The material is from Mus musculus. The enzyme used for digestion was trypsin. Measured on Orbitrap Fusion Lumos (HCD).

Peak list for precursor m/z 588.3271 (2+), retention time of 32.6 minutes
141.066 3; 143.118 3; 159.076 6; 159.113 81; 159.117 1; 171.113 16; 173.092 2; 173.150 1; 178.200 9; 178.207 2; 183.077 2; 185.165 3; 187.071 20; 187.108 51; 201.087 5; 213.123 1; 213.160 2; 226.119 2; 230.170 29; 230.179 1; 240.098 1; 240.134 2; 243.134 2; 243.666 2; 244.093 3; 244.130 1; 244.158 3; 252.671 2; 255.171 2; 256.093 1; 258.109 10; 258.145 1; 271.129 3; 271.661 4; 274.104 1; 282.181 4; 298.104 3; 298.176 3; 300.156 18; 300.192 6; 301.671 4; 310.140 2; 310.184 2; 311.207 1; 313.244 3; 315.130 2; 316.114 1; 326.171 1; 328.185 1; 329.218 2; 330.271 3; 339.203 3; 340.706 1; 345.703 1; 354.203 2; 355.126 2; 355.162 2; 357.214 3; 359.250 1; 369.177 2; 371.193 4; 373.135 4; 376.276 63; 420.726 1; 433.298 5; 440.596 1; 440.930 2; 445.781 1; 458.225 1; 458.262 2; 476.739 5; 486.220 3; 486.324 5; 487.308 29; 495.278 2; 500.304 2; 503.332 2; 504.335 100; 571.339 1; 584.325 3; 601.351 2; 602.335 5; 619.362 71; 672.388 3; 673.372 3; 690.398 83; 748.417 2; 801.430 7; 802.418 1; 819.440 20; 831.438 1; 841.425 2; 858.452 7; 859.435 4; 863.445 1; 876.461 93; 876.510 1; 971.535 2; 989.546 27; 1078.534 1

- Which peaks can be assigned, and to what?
  376.276: y1 +K[+229.1629], 504.335: y2 +Q, 619.362: y3 +D, 690.398: y4 +A, 345.703: y4(2+), 819.440: y5 +E, 876.461: y6 +G, 989.546: y7 +L, 495.278: y7(2+), 187.108: b2 +SV, 300.192: b3 +L, 357.214: b4 +G, 359.250: y1-NH3, 486.324: y2-H2O, 487.308: y2-NH3, 601.351: y3-H2O, 602.335: y3-NH3, 672.388: y4-H2O, 673.372: y4-NH3, 801.430: y5-H2O, 802.418: y5-NH3, 858.452: y6-H2O, 859.435: y6-NH3, 971.535: y7-H2O, 282.181: b3-H2O, 339.203: b4-H2O, 159.113: a2, 329.218: a4, 143.118: int(LG-CO), 159.076: int(GE-CO), 171.113: int(LG), 173.092: int(EA-CO), 183.077: int(EA-H2O), 185.165: int(VL-CO), 187.071: int(GE), 201.087: int(EA), 213.160: int(VL), 240.098: int(GEA-H2O), 244.093: int(DQ), 258.109: int(GEA), 298.104: int(EAD-H2O), 300.156: int(LGE), 315.130: int(ADQ), 316.114: int(EAD), 371.193: int(LGEA), 373.135: int(GEAD), 230.170: whole tag

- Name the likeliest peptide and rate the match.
  SVLGEADQK[+229.1629]
Confidence: confident, 99%

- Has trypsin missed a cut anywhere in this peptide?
  No site was missed.

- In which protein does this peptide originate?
  Alanine--tRNA ligase, cytoplasmic (Aars1, Q8BGQ7), residues 617 to 625.

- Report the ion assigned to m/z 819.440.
  You are looking at y5 at m/z 819.440, which corresponds to the last 5 residues (EADQK), charge 1+.